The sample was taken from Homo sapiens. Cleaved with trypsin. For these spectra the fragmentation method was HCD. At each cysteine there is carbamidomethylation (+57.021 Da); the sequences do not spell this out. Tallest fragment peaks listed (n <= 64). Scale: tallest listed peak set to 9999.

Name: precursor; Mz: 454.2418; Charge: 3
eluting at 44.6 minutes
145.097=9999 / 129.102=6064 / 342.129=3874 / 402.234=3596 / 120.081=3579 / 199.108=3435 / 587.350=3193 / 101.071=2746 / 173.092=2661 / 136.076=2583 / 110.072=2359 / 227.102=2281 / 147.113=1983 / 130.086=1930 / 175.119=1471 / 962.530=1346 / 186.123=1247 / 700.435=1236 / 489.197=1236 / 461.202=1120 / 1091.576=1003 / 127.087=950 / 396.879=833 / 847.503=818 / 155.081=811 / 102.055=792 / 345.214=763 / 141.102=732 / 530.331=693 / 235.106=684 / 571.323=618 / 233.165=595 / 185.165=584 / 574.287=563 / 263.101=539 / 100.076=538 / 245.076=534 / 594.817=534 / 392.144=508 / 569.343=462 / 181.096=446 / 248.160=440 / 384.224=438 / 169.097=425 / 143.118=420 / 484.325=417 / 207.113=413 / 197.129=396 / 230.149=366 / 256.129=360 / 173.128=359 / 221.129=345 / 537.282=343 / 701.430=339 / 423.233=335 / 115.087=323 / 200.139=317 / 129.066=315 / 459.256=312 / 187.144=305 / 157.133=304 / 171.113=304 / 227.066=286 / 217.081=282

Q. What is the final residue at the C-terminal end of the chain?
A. Lysine, symbol K.

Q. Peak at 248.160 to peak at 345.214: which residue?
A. The interval measures 97.054 and matches proline (P), residue mass 97.053.

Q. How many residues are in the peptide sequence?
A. 13 amino acid residues.

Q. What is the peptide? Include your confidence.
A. TAPEDFLGKGPTK, probability 99%

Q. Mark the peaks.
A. 102.055: immonium E, 120.081: immonium F, 129.102: y1-H2O, 130.086: y1-NH3, 141.102: AP-CO internal, 143.118: LG-CO internal, 145.097: a2, 147.113: y1, 155.081: b2-H2O, 169.097: AP internal, 171.113: LG internal, 173.092: b2, 181.096: PT-H2O internal, 186.123: GK internal, 199.108: PT internal, 217.081: ED-CO internal, 227.066: ED-H2O internal, 227.102: PE internal, 230.149: y2-H2O, 235.106: DF-CO internal, 245.076: ED internal, 248.160: y2, 256.129: GPT internal, 263.101: DF internal, 342.129: PED internal, 345.214: y3, 384.224: y4-H2O, 392.144: EDF internal, 396.879: y11+++, 402.234: y4, 489.197: PEDF internal, 530.331: y5, 537.282: y10-H2O++, 569.343: y6-H2O, 587.350: y6, 594.817: y11++, 700.435: y7, 847.503: y8, 962.530: y9, 1091.576: y10